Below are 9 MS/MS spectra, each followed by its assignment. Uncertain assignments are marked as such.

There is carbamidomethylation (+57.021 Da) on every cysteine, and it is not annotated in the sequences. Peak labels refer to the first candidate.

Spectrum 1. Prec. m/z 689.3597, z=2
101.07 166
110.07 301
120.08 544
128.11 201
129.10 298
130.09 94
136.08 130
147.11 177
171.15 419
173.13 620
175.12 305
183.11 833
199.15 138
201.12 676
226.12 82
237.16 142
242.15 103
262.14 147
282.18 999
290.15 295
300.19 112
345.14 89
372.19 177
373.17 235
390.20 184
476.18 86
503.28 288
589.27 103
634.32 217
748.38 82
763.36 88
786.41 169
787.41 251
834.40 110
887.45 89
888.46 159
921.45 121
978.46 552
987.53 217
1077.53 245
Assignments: no ion series assigned
Possible identities: unknown
Neutral mass: 1376.705 Da

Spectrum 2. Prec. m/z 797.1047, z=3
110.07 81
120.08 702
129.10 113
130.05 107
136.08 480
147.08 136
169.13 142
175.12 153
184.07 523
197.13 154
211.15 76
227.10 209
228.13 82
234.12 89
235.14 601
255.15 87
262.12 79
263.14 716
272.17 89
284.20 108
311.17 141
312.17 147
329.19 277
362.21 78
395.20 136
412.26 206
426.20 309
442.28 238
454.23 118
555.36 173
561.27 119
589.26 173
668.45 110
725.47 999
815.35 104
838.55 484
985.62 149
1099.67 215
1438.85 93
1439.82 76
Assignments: no ion series assigned
Possible identities: no peptide assigned
Neutral mass: 2388.292 Da

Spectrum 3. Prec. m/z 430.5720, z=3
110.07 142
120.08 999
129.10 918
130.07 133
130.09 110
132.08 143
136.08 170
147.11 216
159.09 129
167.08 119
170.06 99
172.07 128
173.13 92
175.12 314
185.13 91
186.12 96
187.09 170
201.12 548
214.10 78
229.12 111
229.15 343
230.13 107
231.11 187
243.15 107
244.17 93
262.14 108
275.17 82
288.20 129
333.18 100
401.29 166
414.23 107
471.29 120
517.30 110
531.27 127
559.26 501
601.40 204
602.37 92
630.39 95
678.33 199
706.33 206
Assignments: y2 +PL at 229.15; y5 +GGK at 471.29; b4 at 559.26; b5 +F at 706.33; a5 at 678.33; int(GGK) at 243.15; imm. F at 120.08; imm. W at 159.09
Possible identities: {"RWSEFIGGKPL": "75%", "something else": "25%"}
Neutral mass: 1288.694 Da

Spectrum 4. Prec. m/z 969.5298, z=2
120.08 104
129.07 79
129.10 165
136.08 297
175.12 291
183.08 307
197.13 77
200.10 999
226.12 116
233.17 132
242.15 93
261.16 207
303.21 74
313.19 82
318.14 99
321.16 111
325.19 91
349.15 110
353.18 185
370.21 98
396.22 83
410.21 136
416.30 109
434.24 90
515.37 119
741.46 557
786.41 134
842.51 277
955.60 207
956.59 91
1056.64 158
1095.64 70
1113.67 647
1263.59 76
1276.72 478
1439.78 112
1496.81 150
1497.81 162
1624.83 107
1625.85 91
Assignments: no ion series assigned
Possible identities: unidentified
Neutral mass: 1937.045 Da

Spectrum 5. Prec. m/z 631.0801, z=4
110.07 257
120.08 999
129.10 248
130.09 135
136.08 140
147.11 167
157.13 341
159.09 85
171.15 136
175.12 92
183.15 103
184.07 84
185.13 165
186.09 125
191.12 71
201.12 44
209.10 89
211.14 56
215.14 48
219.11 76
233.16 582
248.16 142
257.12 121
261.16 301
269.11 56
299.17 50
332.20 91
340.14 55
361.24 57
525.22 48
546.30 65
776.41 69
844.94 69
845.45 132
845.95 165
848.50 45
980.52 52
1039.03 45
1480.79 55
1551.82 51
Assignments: no ion series assigned
Possible identities: none found
Neutral mass: 2520.291 Da

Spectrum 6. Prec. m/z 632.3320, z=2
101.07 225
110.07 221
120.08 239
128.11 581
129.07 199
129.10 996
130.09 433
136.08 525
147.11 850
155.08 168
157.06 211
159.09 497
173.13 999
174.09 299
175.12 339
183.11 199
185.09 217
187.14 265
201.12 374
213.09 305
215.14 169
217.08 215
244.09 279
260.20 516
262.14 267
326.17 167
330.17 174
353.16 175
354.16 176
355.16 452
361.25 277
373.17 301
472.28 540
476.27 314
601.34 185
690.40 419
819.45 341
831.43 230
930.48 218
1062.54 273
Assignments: no ion series assigned
Possible identities: unknown
Neutral mass: 1262.649 Da

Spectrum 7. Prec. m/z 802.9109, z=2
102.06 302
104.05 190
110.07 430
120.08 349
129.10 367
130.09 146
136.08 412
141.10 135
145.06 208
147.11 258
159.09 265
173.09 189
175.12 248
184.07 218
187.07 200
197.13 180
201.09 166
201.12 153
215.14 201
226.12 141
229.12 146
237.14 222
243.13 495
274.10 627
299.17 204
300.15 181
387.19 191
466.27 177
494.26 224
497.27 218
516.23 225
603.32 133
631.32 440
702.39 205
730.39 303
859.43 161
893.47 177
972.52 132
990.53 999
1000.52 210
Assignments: y4 at 497.27; y8 at 893.47; y9 +P at 990.53; b2 +SG at 145.06; b3 +E at 274.10; b4 +L at 387.19; b5 +E at 516.23; y2-18 at 243.13; y9-18 at 972.52; int(GEL) at 300.15; int(PPEGI) at 494.26; int(PPEGIH) at 631.32; imm. E at 102.06; imm. H at 110.07
Possible identities: {"SGELEVPPEGIHVEL": "95%"}
Precursor error: -1.3 ppm
Intensity explained: 46%
Taxon: Neurospora crassa
Neutral mass: 1603.807 Da
Order not fixed by the main ion series: S1-G2, P8-I11, H12-L15

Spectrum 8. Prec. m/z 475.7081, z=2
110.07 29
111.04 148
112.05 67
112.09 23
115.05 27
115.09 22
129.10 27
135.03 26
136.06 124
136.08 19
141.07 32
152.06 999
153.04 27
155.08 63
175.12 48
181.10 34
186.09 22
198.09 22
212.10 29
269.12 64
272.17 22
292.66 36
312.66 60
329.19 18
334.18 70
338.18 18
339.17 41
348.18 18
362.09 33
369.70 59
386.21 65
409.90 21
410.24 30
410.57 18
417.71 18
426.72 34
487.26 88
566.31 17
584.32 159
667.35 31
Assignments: y1 +R at 175.12; b3 +SHL at 338.18; y3-98 at 386.21; parent-98(2+) at 426.72; imm. H at 110.07; imm. R-17 at 112.09
Possible identities: {"SHLET[Phospho]QR": "35%", "something else": "65%"}
Neutral mass: 949.402 Da

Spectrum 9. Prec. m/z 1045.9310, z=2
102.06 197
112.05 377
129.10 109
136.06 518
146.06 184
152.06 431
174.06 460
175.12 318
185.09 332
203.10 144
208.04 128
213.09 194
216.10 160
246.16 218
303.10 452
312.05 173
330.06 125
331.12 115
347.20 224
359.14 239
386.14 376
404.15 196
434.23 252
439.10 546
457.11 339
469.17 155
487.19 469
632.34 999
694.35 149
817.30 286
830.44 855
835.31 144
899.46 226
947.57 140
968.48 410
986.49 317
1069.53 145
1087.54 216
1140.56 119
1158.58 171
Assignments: no ion series assigned
Possible identities: no confident match
Neutral mass: 2089.847 Da

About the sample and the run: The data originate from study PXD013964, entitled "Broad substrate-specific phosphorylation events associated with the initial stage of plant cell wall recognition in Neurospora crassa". Sampled organism(s): Neurospora crassa. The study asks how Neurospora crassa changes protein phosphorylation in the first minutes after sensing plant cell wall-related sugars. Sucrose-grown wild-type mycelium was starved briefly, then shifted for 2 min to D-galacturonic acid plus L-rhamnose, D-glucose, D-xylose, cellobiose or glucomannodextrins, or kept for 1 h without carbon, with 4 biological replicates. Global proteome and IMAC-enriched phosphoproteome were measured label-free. Peptides were produced with trypsin as the protease. The measurements were made on Q Exactive.